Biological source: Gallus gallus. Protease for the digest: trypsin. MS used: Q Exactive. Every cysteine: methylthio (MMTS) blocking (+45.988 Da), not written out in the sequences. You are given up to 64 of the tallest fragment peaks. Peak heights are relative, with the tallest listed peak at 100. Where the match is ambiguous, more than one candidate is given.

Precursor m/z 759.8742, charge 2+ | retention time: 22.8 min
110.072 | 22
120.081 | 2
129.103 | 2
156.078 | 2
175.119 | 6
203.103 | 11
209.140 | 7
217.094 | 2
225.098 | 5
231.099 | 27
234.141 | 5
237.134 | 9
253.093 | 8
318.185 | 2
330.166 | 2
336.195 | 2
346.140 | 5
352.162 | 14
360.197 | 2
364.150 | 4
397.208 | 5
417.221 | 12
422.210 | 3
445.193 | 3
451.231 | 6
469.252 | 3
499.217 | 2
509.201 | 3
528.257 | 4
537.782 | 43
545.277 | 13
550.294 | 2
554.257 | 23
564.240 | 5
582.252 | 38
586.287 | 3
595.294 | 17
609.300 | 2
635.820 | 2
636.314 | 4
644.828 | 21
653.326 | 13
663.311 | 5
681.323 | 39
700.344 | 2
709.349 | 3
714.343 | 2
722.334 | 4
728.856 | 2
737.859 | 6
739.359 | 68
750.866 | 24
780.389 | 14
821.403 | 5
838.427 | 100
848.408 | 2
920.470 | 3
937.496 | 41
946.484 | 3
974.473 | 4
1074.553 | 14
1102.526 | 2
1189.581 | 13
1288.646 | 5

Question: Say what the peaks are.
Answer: H immonium (110.072), y1 (175.119), a2 (203.103), HV-CO internal (209.140), DH-CO internal (225.098), b2 (231.099), HV internal (237.134), DH internal (253.093), b3 (330.166), VDH internal (352.162), y3 (360.197), y4 (417.221), b4 (445.193), VDHV internal (451.231), y9²⁺ (469.252), y5-NH3 (528.257), y10²⁺ (537.782), y5 (545.277), a5 (554.257), b5-H2O (564.240), b5 (582.252), y11-H2O²⁺ (586.287), y11²⁺ (595.294), y12-H2O²⁺ (635.820), y12-NH3²⁺ (636.314), y12²⁺ (644.828), a6 (653.326), b6-H2O (663.311), b6 (681.323), y13-H2O²⁺ (700.344), y13²⁺ (709.349), y7-NH3 (722.334), y7 (739.359), precursor-H2O²⁺ (750.866), b7 (780.389), y8-NH3 (821.403), y8 (838.427), y9-NH3 (920.470), y9 (937.496), b9 (974.473), y10 (1074.553), b10 (1102.526), y11 (1189.581), y12 (1288.646)

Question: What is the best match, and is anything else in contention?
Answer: TEVDHVVGHQGQGR (confidence 0.99)

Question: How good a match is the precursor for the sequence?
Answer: That is an error of +0.2 ppm, since the calculated m/z is 759.8740.